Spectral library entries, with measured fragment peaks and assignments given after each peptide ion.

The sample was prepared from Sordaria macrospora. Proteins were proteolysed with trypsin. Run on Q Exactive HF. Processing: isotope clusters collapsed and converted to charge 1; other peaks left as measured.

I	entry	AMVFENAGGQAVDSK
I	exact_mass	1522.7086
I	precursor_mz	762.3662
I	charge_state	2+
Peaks
mass_to_charge 110.072 height 66
mass_to_charge 120.081 height 36 ann imm. F
mass_to_charge 127.087 height 51
mass_to_charge 129.103 height 17 ann y1-18
mass_to_charge 133.655 height 9
mass_to_charge 136.076 height 16
mass_to_charge 147.113 height 19 ann y1
mass_to_charge 156.720 height 7
mass_to_charge 171.575 height 8
mass_to_charge 175.091 height 75 ann a2
mass_to_charge 175.119 height 12
mass_to_charge 203.065 height 11 ann internal-DS
mass_to_charge 203.084 height 100 ann b2
mass_to_charge 213.149 height 8
mass_to_charge 219.149 height 17
mass_to_charge 219.733 height 8
mass_to_charge 222.846 height 16
mass_to_charge 234.144 height 34 ann y2
mass_to_charge 249.123 height 8 ann internal-FE-28
mass_to_charge 277.117 height 11 ann internal-FE
mass_to_charge 302.153 height 27 ann b3
mass_to_charge 331.162 height 8 ann y3-18
mass_to_charge 349.169 height 14 ann y3
mass_to_charge 448.243 height 8 ann y4
mass_to_charge 531.692 height 7
mass_to_charge 832.400 height 11 ann y9
How sure: 90%

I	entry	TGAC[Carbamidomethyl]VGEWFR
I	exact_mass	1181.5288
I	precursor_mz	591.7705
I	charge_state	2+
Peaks
mass_to_charge 86.097 height 100
mass_to_charge 89.072 height 10
mass_to_charge 97.946 height 8
mass_to_charge 131.083 height 16 ann a2
mass_to_charge 131.175 height 9
mass_to_charge 133.044 height 48 ann imm. C(cam)
mass_to_charge 136.076 height 10
mass_to_charge 147.660 height 9
mass_to_charge 159.077 height 99 ann b2
mass_to_charge 159.091 height 14 ann imm. W
mass_to_charge 175.119 height 16 ann y1
mass_to_charge 230.114 height 39 ann b3
mass_to_charge 232.076 height 8 ann internal-AC[Carbamidomethyl]
mass_to_charge 232.112 height 30
mass_to_charge 305.160 height 11 ann y2-17
mass_to_charge 322.185 height 10 ann y2
mass_to_charge 508.264 height 12 ann y3
mass_to_charge 694.336 height 78 ann y5
mass_to_charge 793.399 height 36 ann y6
mass_to_charge 794.380 height 8
mass_to_charge 816.020 height 7
mass_to_charge 953.443 height 25 ann y7
How sure: 99%

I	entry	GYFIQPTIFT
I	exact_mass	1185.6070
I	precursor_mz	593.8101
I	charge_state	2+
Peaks
mass_to_charge 84.045 height 2 ann imm. Q-17
mass_to_charge 86.097 height 29 ann imm. L/I
mass_to_charge 102.056 height 8 ann y1-18
mass_to_charge 103.055 height 2
mass_to_charge 104.497 height 2
mass_to_charge 115.235 height 1
mass_to_charge 120.067 height 17 ann y1
mass_to_charge 120.081 height 100 ann imm. F
mass_to_charge 136.076 height 7 ann imm. Y
mass_to_charge 148.524 height 2
mass_to_charge 178.284 height 2
mass_to_charge 181.098 height 10 ann internal-PT-18
mass_to_charge 187.145 height 2
mass_to_charge 193.098 height 18 ann a2
mass_to_charge 199.109 height 6 ann internal-PT
mass_to_charge 221.093 height 12 ann b2
mass_to_charge 233.165 height 12 ann internal-FI-28
mass_to_charge 242.150 height 2 ann internal-IQ
mass_to_charge 249.124 height 3 ann y2-18
mass_to_charge 261.161 height 3 ann internal-FI
mass_to_charge 267.135 height 10 ann y2
mass_to_charge 277.043 height 2
mass_to_charge 294.182 height 9 ann internal-PTI-18
mass_to_charge 295.152 height 3
mass_to_charge 303.484 height 2
mass_to_charge 305.123 height 3
mass_to_charge 312.193 height 7 ann internal-PTI
mass_to_charge 323.140 height 3
mass_to_charge 368.161 height 14 ann b3
mass_to_charge 386.743 height 2
mass_to_charge 389.222 height 2 ann internal-FIQ
mass_to_charge 423.222 height 2
mass_to_charge 481.242 height 2 ann b4
mass_to_charge 614.488 height 2
mass_to_charge 689.368 height 2
How sure: 98%